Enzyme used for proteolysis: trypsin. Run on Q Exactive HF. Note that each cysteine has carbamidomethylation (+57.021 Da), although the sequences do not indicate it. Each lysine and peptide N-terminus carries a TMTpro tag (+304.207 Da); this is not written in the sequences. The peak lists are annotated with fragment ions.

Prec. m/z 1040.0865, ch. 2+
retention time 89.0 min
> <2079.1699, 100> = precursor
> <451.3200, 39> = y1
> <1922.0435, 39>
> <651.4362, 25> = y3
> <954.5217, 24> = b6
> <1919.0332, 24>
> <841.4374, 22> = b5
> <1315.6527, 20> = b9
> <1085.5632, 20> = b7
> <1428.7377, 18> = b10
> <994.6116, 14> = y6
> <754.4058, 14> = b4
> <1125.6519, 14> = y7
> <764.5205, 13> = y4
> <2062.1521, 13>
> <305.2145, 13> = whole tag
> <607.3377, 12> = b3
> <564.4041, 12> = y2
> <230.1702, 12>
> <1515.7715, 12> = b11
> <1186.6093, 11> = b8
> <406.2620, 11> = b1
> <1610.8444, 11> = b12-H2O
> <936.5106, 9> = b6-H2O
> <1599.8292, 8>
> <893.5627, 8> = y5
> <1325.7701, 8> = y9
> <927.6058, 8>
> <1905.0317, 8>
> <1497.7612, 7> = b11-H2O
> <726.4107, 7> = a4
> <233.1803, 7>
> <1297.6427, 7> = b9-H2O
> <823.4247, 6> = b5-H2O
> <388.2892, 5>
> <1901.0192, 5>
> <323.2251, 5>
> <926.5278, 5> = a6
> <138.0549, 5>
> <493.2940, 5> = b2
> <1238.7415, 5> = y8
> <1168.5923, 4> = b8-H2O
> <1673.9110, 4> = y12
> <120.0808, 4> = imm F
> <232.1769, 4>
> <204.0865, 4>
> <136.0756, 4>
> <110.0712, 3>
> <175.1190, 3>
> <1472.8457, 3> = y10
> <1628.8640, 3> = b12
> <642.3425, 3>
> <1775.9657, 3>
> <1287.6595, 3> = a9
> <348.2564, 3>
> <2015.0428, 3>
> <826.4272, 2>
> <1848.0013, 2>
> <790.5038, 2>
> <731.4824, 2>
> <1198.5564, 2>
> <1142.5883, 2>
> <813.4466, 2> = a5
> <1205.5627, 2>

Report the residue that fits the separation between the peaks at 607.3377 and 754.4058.
The gap comes to 147.0681. The residue that fits is phenylalanine (F), residue mass 147.0684.

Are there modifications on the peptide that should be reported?
None to report.

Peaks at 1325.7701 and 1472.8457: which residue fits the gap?
They sit 147.0756 apart, and that matches phenylalanine (F) (residue mass 147.0684).

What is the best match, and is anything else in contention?
TSNFSLMTELSIK (0.99)

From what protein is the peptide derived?
Target of rapamycin complex subunit LST8 (Mlst8, Q9Z2K5), residues 249 to 261 (not unique: other genes encoding it, 1).

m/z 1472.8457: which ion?
You are looking at y10 at m/z 1472.8457, which corresponds to the last 10 residues (FSLMTELSIK), charge 1+.